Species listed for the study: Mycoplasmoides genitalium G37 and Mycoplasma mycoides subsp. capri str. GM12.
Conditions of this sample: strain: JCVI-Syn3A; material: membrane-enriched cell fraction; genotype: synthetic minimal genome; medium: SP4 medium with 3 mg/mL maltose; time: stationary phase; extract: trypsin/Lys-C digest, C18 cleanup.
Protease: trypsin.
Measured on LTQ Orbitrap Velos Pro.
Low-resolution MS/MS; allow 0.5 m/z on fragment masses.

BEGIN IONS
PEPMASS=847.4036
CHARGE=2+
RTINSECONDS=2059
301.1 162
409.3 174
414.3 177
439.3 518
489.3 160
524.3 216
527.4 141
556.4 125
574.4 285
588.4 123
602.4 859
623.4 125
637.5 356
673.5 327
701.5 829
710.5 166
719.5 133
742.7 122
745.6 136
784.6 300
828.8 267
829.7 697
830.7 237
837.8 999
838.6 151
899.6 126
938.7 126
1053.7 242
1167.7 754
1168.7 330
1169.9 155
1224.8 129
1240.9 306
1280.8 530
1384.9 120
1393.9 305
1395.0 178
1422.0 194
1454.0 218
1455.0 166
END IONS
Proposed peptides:
1) (cam)-NELINDDLSNQAYK	60%
2) NE(cam)LINDDLSNQAYK	10%
The doubt is over which residue is modified.
Labelled peaks under the best match:
- b2, 301.1
- b3, 414.3
- b4, 527.4
- y5 or b5-H2O, 623.4
- y6, 710.5
- y8, 938.7
- y9, 1053.7
- y10, 1167.7
- y10 13C, 1168.7
- y11, 1280.8
- b12, 1384.9
- y12, 1393.9
- y12 13C, 1395.0